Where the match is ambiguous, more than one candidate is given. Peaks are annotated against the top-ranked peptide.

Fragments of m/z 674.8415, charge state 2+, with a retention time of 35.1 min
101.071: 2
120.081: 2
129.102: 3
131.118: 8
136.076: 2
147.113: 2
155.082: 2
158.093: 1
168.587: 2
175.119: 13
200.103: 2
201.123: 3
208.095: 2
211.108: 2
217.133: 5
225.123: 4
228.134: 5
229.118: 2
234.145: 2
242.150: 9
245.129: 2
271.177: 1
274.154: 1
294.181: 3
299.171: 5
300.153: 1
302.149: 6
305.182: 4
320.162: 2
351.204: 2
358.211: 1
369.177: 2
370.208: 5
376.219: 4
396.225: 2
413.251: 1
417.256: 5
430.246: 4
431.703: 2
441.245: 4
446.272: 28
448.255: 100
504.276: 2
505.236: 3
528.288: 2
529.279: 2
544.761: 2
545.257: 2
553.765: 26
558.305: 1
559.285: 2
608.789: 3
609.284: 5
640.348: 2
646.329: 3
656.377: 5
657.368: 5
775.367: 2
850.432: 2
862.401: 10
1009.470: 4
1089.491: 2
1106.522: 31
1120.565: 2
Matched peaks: y1 (147.113), y7 (850.432), y10 (1120.565), b2 (229.118), b3 (300.153), y1-18 (129.102), b2-18 (211.108), a2 (201.123), imm. Q (101.071)
First choice: EVAAQTMDEVKK
Match probability: 90%
Mods: none
Calculated monoisotopic mass: 1347.6704 Da
Intensity explained: 5%
Bonds covered: 4 of 11
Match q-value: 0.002
From protein: Tryptophan--tRNA ligase (trpS, D8DZI2)
Protein positions: 328-339
Species: Segatella baroniae
Residues the ladder does not order: E1-V2, A4-Q5, T6-K11

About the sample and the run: Sample source (organism): Segatella baroniae B14. Sample details: strain: B14; material: cells; medium: M2-B. The proteins had been digested by trypsin. Mass spectrometer Q Exactive HF, fragmentation HCD.